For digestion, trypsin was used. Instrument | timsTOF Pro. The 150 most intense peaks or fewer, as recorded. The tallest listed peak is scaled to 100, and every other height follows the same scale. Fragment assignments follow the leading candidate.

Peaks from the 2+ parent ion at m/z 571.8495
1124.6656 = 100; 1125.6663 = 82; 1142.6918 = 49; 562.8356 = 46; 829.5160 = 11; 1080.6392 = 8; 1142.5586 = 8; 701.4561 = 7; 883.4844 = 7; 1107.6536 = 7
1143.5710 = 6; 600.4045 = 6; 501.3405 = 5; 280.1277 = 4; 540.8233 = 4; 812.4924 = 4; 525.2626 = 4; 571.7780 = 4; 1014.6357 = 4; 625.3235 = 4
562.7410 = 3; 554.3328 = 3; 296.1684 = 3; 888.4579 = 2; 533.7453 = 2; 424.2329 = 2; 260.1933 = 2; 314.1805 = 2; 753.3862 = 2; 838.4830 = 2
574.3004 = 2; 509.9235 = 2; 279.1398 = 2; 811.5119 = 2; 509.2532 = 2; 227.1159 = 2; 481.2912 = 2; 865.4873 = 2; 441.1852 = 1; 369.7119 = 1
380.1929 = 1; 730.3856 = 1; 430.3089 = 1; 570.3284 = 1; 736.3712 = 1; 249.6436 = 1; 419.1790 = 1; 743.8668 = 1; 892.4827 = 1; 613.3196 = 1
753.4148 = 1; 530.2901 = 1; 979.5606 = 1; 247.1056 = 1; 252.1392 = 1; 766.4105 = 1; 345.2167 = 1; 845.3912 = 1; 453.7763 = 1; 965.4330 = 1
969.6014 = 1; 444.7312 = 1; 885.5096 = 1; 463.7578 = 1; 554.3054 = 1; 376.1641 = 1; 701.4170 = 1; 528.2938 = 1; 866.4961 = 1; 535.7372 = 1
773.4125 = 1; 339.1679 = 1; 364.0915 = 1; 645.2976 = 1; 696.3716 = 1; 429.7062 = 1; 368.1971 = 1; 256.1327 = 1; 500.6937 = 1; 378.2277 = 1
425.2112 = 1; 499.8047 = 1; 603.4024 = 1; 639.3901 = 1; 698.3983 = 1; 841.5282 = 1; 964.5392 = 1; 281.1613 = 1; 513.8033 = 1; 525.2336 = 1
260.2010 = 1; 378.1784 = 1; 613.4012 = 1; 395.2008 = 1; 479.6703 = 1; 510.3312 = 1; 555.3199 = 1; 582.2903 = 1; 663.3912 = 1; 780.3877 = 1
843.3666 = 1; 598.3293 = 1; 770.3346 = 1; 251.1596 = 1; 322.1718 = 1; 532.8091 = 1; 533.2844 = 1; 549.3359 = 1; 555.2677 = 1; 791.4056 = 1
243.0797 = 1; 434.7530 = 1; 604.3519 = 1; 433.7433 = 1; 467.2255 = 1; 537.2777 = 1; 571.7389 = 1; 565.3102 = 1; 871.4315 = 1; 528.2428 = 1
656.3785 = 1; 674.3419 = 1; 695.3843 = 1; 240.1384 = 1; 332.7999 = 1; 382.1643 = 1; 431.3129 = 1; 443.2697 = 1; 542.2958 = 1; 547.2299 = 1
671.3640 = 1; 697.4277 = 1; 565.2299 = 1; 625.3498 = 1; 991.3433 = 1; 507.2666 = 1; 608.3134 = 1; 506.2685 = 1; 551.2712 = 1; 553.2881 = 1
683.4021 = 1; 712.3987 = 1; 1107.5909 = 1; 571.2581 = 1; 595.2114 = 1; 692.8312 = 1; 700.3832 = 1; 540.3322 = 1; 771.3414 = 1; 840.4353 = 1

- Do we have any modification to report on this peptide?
  Yes. Mods: carbamidomethylation on K2.

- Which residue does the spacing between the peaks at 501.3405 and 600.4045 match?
  The gap is 99.0640, which matches valine (V), residue mass 99.0684.

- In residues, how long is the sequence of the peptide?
  Residues: 10.

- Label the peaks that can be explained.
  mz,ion
260.1933,y2+
296.1684,b2-H2O+
314.1805,b2+
424.2329,b3-H2O+
425.2112,b3-NH3+
430.3089,y4+
431.3129,y4+ 13C
433.7433,b8-NH3++
501.3405,y5+
562.8356,parent-H2O++
600.4045,y6+
625.3235,b5-NH3+
695.3843,b6-H2O+
696.3716,b6-NH3+
701.4561,y7+
753.3862,b7-NH3+
811.5119,y8-H2O+
812.4924,y8-NH3+
829.5160,y8+
865.4873,b8-H2O+
866.4961,b8-H2O+ 13C
883.4844,b8+
979.5606,b9-NH3+
1014.6357,y9+
1142.6918,parent+

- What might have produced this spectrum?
  QK[Carbamidomethyl]QTVAGLLK
Match confidence: probable
Runners-up: -

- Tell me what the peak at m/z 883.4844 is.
  The annotation at m/z 883.4844 is b8+, which stands for the first 8 residues (QKQTVAGL), charge 1+.

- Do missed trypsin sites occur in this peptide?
  No site was missed.

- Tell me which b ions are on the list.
  b2 and b8.

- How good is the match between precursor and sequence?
  With a calculated m/z of 571.8482, the error comes to +2.2 ppm.